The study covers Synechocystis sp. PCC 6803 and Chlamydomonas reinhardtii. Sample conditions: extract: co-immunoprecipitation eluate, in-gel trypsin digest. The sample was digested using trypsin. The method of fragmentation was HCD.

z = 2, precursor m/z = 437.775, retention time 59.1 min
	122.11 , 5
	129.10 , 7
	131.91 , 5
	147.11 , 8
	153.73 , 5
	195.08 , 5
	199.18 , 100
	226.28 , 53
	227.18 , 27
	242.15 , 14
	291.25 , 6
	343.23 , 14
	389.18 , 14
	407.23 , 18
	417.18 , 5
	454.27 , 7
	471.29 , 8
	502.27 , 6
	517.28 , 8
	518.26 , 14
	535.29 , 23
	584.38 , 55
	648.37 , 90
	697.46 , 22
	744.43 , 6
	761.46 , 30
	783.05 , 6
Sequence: LLIQM[+15.9949]LK (50%); alternatively IILQM[+15.9949]IK (50%)
These differ only by I and L, which have the same mass.
Fragment ions (first sequence):
129.10: y1-H2O+
147.11: y1+
199.18: a2+
227.18: b2+
242.15: internal IQ
343.23: y3-CH4SO+
389.18: internal IQM[+15.9949]
407.23: y3+
471.29: y4-CH4SO+
502.27: internal LIQM[+15.9949]
517.28: y4-H2O+
518.26: y4-NH3+
535.29: y4+
584.38: y5-CH4SO+
648.37: y5+
697.46: y6-CH4SO+
744.43: y6-NH3+
761.46: y6+